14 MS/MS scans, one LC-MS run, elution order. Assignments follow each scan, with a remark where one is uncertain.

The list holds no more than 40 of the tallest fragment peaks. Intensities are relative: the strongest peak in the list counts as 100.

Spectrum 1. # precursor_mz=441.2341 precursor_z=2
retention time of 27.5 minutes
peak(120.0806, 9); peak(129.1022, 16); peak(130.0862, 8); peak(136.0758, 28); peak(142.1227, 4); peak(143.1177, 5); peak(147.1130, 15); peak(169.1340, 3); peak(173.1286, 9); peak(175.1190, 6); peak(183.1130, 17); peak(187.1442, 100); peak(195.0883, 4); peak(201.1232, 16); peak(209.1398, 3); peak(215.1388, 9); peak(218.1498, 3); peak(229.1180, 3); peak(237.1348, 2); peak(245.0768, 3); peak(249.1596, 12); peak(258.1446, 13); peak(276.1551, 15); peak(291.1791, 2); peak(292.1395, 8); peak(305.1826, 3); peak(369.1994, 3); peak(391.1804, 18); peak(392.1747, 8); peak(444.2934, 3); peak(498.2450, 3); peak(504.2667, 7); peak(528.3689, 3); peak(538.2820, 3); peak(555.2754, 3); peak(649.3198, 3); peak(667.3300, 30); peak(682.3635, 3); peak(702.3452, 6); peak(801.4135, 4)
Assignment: TIYIDEK (prob. 99%)
Calculated monoisotopic mass: 880.4542 Da
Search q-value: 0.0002
Measured neutral mass: 880.454 Da
Order taken from the database: T1-I2
Matched peaks:
- 129.1022: y1-H2O
- 130.0862: y1-NH3
- 136.0758: immonium Y
- 147.1130: y1
- 187.1442: a2
- 215.1388: b2
- 245.0768: internal-DE
- 258.1446: y2-H2O
- 276.1551: y2
- 391.1804: y3
- 504.2667: y4
- 649.3198: y5-H2O
- 667.3300: y5
Probably co-isolated: EVPGHVFYSSAK [z=3] - y2 218.1498, b2 229.1180, y3 305.1826, y5 555.2754, y6 702.3452, y7 801.4135

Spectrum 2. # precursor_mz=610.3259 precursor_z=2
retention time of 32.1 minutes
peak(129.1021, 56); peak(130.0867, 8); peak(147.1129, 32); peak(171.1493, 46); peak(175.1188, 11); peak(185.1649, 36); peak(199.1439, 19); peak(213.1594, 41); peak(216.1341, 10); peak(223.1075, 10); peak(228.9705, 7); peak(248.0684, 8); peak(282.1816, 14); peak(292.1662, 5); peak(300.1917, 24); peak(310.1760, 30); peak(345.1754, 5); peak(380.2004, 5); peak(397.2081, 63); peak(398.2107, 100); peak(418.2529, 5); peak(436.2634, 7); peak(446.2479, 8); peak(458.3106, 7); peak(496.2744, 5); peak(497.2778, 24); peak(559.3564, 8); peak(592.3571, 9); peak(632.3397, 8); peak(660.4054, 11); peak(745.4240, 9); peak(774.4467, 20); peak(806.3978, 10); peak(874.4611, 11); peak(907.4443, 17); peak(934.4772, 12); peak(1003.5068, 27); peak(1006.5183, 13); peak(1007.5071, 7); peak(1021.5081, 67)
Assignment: VVSC[Carbamidomethyl]NTTGLLR (prob. 99%)
Calculated monoisotopic mass: 1218.6391 Da
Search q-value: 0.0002
Measured neutral mass: 1218.637 Da
Order taken from the database: G8-L10
Matched peaks:
- 171.1493: a2
- 175.1188: y1
- 199.1439: b2
- 458.3106: y4
- 559.3564: y5
- 660.4054: y6
- 774.4467: y7
- 934.4772: y8
- 1003.5068: y9-H2O
- 1021.5081: y9

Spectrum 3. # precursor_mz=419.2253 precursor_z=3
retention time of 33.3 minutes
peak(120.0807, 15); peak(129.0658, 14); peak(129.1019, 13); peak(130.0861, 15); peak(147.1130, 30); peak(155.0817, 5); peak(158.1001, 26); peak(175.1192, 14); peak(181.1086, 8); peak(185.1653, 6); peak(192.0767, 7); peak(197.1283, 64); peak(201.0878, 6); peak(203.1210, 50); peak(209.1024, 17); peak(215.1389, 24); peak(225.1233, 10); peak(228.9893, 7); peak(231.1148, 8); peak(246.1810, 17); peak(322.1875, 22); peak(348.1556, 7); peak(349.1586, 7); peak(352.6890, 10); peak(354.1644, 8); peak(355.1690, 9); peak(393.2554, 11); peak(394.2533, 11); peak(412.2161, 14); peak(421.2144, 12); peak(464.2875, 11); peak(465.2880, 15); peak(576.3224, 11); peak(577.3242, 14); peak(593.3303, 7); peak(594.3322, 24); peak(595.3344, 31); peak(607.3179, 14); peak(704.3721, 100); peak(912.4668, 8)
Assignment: MVIAHPGVFER (prob. 99%)
Calculated monoisotopic mass: 1254.6543 Da
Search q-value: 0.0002
Measured neutral mass: 1254.654 Da
Order taken from the database: M1-V2, G7-E10
Matched peaks:
- 120.0807: immonium F
- 175.1192: y1
- 203.1210: a2
- 231.1148: b2
- 322.1875: internal-IAH
- 352.6890: y6++
- 412.2161: y7-H2O++
- 421.2144: y7++
- 607.3179: y5
- 704.3721: y6
- 912.4668: y8

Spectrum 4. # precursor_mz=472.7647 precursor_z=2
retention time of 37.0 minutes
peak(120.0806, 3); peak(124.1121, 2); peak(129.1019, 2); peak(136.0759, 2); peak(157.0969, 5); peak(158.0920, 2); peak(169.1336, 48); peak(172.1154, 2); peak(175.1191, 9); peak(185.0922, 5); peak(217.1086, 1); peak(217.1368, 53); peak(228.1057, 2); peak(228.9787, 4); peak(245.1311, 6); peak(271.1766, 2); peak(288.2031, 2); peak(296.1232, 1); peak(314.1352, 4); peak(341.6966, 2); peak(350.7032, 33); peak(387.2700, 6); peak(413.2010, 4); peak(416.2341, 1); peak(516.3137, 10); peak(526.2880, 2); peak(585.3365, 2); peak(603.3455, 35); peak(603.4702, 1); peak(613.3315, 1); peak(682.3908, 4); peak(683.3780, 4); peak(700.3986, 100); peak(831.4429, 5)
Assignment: IMPSEVLR (prob. 99%)
Calculated monoisotopic mass: 943.5161 Da
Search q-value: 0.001
Measured neutral mass: 943.515 Da
Order taken from the database: none
Matched peaks:
- 157.0969: internal-PS-CO
- 158.0920: y1-NH3
- 175.1191: y1
- 185.0922: internal-PS
- 217.1368: a2
- 245.1311: b2
- 271.1766: y2-NH3
- 288.2031: y2
- 296.1232: internal-PSE-H2O
- 314.1352: internal-PSE
- 341.6966: y6-H2O++
- 350.7032: y6++
- 387.2700: y3
- 413.2010: internal-PSEV
- 516.3137: y4
- 526.2880: internal-PSEVL
- 585.3365: y5-H2O
- 603.3455: y5
- 682.3908: y6-H2O
- 683.3780: y6-NH3
- 700.3986: y6
- 831.4429: y7

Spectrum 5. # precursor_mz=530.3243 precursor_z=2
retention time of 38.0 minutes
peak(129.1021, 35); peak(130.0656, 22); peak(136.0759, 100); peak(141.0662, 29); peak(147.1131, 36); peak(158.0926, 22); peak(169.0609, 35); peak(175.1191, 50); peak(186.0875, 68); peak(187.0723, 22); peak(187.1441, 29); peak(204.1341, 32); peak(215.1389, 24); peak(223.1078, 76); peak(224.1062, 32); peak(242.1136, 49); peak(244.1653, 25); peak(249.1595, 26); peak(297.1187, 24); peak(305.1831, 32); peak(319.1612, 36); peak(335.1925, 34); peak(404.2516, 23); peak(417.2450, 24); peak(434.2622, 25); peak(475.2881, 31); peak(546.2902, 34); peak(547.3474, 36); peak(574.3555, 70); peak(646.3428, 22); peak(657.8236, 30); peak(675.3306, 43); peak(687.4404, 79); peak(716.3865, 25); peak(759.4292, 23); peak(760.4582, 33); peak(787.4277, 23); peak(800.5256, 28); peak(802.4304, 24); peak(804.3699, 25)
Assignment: ASTLIVAVGTK (prob. 99%)
Calculated monoisotopic mass: 1058.6336 Da
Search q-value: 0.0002
Measured neutral mass: 1058.634 Da
Order taken from the database: A1-T3, G9-T10
Matched peaks:
- 129.1021: y1-H2O
- 141.0662: b2-H2O
- 147.1131: y1
- 242.1136: b3-H2O
- 305.1831: y3
- 404.2516: y4
- 475.2881: y5
- 574.3555: y6
- 687.4404: y7
- 800.5256: y8
Probably co-isolated: EGINVIVSTK [z=2] - b2 187.0723, y3 335.1925, y4 434.2622, y5 547.3474, y7 760.4582

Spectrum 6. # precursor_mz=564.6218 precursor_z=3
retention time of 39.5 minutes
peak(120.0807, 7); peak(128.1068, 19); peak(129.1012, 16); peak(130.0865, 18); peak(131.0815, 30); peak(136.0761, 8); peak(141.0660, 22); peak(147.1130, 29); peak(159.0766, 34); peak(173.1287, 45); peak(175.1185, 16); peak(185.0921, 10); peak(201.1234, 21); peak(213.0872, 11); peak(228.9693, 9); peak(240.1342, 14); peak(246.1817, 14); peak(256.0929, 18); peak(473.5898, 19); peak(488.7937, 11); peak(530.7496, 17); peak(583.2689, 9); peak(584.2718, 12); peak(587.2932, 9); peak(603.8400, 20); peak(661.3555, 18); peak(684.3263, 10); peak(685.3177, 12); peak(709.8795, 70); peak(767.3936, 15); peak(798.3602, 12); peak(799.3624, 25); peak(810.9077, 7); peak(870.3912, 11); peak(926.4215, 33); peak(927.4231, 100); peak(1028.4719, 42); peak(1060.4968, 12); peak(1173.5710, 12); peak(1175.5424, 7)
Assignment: ASDPETEAKFQELVK (prob. 90%)
Calculated monoisotopic mass: 1690.8414 Da
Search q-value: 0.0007
Measured neutral mass: 1690.844 Da
Order taken from the database: E5-L13
Matched peaks:
- 120.0807: immonium F
- 129.1012: y1-H2O
- 130.0865: y1-NH3
- 131.0815: a2
- 141.0660: b2-H2O
- 147.1130: y1
- 159.0766: b2
- 246.1817: y2
- 256.0929: b3-H2O
- 473.5898: y12+++
- 661.3555: y11++
- 709.8795: y12++
- 767.3936: y13++
- 810.9077: y14++

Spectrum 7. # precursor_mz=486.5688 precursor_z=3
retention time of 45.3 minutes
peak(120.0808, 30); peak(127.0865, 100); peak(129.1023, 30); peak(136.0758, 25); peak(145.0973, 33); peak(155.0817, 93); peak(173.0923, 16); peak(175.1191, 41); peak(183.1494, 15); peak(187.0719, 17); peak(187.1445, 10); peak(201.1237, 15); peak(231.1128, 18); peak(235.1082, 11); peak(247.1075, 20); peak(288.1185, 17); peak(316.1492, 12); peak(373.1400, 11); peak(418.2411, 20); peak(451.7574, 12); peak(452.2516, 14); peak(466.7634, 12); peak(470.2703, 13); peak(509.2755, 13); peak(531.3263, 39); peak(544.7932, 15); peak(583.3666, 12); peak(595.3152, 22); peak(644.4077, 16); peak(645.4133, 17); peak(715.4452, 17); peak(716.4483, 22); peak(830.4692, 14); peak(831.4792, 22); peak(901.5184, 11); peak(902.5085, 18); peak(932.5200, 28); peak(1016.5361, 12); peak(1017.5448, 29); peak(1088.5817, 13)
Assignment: EYDFSDIKDGIR (prob. 60%); none of these (prob. 40%)
Measured neutral mass: 1456.685 Da
Matched peaks:
- 120.0808: immonium F
- 136.0758: immonium Y
- 175.1191: y1
- 452.2516: y8++

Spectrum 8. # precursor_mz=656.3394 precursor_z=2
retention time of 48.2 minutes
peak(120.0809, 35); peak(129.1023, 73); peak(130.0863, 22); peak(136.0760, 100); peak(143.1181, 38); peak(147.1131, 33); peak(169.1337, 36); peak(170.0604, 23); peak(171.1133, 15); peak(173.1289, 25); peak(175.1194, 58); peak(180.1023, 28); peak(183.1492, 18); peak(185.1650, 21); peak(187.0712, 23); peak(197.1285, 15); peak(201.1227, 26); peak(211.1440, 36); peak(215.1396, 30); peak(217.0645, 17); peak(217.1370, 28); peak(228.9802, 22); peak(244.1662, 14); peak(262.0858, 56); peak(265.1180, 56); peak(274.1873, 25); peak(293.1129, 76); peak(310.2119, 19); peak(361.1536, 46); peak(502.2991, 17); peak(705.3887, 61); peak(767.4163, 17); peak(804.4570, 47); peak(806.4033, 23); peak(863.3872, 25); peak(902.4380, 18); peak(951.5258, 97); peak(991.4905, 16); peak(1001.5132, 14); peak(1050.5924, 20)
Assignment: M[Oxidation]NVFVATGSTLR (prob. 90%)
Calculated monoisotopic mass: 1310.6653 Da
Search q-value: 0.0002
Measured neutral mass: 1310.664 Da
Order taken from the database: M1-N2, A6-L11
Matched peaks:
- 120.0809: immonium F
- 175.1194: y1
- 262.0858: b2
- 361.1536: b3
- 705.3887: y7
- 804.4570: y8
- 951.5258: y9
- 1050.5924: y10

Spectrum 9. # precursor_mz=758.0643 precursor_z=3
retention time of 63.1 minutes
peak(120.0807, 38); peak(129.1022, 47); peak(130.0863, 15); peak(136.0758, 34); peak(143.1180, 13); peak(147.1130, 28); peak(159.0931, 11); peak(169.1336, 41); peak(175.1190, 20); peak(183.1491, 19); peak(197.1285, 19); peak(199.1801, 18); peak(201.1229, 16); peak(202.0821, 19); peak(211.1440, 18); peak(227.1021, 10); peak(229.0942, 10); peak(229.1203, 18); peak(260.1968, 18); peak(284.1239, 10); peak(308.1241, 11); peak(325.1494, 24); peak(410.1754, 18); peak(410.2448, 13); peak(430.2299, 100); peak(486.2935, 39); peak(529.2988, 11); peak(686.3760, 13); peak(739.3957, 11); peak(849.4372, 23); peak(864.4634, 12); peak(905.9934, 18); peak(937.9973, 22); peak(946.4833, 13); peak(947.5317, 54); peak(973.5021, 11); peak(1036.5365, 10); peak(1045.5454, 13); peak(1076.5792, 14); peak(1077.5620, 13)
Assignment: SNPVFTSLM[Oxidation]GFKPGGATIYLR (prob. 90%)
Calculated monoisotopic mass: 2271.1722 Da
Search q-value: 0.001
Measured neutral mass: 2271.171 Da
Order taken from the database: S1-N2, P3-V4, T6-K12, P13-L20
Matched peaks:
- 120.0807: immonium F
- 136.0758: immonium Y
- 175.1190: y1
- 202.0821: b2
- 864.4634: y16++
- 905.9934: y17-CH4SO++
- 937.9973: y17++
- 947.5317: y9

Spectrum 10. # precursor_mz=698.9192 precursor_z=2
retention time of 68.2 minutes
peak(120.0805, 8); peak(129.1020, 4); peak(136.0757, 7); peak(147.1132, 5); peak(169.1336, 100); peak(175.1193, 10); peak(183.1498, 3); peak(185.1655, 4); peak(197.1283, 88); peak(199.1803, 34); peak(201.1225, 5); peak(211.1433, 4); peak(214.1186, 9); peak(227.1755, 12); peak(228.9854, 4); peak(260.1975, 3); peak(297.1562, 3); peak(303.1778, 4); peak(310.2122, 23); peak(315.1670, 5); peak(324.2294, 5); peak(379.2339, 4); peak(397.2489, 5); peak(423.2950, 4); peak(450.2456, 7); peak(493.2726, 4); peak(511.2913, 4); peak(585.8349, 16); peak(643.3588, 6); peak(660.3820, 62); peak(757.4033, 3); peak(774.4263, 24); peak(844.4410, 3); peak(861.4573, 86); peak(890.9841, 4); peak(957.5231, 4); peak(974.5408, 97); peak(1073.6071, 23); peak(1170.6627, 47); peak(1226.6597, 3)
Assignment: LLPVISNPLFQR (prob. 65%); LLPIVSNPLFQR (prob. 10%); none of these (prob. 25%)
These differ by one swap of neighbours.
Measured neutral mass: 1395.824 Da
Matched peaks for the first candidate:
- 120.0805: immonium F
- 169.1336: internal-PV-CO
- 175.1193: y1
- 183.1498: internal-LP-CO
- 197.1283: internal-PV
- 199.1803: a2
- 201.1225: internal-IS
- 211.1433: internal-LP
- 227.1755: b2
- 297.1562: internal-ISN-H2O
- 303.1778: y2
- 310.2122: internal-LPV
- 315.1670: internal-ISN
- 324.2294: b3
- 423.2950: b4
- 450.2456: y3
- 511.2913: internal-PVISN
- 585.8349: y10++
- 643.3588: y5-NH3
- 660.3820: y5
- 757.4033: y6-NH3
- 774.4263: y6
- 861.4573: y7
- 957.5231: y8-NH3
- 974.5408: y8
- 1073.6071: y9
- 1170.6627: y10

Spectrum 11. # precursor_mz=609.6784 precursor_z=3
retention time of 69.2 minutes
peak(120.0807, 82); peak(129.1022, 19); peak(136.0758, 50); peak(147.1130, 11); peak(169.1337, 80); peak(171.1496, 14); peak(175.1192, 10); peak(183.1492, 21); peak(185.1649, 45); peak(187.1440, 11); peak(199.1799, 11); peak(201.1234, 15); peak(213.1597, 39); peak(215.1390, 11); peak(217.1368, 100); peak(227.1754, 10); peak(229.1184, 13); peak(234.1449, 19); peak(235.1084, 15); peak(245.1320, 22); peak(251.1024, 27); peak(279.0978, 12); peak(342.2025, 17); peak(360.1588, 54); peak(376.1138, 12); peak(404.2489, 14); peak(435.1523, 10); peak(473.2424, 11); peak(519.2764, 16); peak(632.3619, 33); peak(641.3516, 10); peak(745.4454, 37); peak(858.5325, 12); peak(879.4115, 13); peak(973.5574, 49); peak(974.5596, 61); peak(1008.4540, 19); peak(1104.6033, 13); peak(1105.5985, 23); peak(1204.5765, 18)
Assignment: VLLVVVDGLAYHLMER (prob. 60%); none of these (prob. 40%)
Measured neutral mass: 1826.013 Da
Matched peaks:
- 136.0758: immonium Y
- 175.1192: y1
- 185.1649: a2
- 213.1597: b2
- 1204.5765: y10
Probably co-isolated: IMDIIIDAVSK [z=2] - y1 147.1130, y2 234.1449, b2 245.1320, b3 360.1588, y4 404.2489, b4 473.2424, y5 519.2764, y6 632.3619, y7 745.4454, y8 858.5325, y9 973.5574, y10 1104.6033

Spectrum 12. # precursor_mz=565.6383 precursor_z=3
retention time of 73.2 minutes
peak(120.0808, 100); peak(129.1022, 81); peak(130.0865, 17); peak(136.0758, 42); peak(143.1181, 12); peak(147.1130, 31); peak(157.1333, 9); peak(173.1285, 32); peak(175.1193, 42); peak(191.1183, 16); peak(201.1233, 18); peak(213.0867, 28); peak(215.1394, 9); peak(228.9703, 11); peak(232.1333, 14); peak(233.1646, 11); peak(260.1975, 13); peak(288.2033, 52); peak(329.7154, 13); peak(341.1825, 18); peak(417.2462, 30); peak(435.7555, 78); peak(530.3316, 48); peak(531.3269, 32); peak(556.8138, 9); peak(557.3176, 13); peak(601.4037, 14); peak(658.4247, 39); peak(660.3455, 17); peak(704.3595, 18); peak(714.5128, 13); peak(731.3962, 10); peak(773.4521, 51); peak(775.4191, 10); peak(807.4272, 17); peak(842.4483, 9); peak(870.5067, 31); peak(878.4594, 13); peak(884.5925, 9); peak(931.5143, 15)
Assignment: LKDFEAIAFEAAELK (prob. 90%)
Calculated monoisotopic mass: 1693.8927 Da
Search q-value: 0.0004
Measured neutral mass: 1693.893 Da
Order taken from the database: L1-A6, E10-E13
Matched peaks:
- 120.0808: immonium F
- 129.1022: y1-H2O
- 130.0865: y1-NH3
- 147.1130: y1
- 260.1975: y2
- 660.3455: y6
- 704.3595: b6
- 807.4272: y7
- 878.4594: y8

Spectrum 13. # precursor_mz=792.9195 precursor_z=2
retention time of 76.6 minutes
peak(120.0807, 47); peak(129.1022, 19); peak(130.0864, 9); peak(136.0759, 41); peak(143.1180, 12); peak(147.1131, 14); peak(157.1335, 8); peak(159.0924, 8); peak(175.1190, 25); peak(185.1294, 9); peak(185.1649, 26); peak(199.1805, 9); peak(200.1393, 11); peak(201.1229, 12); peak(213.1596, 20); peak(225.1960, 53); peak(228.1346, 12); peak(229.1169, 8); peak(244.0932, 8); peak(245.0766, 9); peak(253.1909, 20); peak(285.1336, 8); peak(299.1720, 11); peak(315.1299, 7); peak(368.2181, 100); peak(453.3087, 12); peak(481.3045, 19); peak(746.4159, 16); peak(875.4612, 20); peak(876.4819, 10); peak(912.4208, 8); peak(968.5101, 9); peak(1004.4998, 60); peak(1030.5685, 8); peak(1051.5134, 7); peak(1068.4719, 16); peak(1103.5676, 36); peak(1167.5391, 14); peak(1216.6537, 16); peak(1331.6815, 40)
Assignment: SVM[Oxidation]GLLLELVQETH (prob. 60%); none of these (prob. 40%)
Measured neutral mass: 1583.824 Da
Matched peaks:
- 968.5101: y8

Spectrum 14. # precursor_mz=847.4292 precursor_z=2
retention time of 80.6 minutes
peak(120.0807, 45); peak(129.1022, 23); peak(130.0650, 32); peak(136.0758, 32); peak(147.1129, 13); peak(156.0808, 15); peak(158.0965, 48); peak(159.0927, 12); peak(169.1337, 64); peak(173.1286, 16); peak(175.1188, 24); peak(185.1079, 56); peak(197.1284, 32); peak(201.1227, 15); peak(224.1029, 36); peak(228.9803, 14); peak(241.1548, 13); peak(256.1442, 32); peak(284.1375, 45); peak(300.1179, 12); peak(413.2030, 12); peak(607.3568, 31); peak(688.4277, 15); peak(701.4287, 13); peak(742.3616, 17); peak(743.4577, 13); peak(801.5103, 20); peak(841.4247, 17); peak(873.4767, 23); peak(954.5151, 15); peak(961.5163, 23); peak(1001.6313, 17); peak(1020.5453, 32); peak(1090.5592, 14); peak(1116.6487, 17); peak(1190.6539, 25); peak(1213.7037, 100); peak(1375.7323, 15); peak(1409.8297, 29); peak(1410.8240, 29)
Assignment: [Acetyl]-VVTDFESMALDVAVR (prob. 90%)
Calculated monoisotopic mass: 1692.8393 Da
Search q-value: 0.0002
Measured neutral mass: 1692.844 Da
Order taken from the database: V1-V2, T3-F5, S7-V14
Matched peaks:
- 120.0807: immonium F
- 175.1188: y1
- 241.1548: b2
- 961.5163: y9
- 1090.5592: y10
Probably co-isolated: FGIGGAGLFGDLQALTR [z=2] - y6 701.4287, y8 873.4767, y9 1020.5453, y11 1190.6539, y14 1375.7323

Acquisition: Sample details: organism: Metallosphaera javensis; material: whole cells; treatment: none (host monoculture). The protease used was trypsin. The measurements used Orbitrap Exploris 480 as the mass spectrometer and HCD for fragmentation.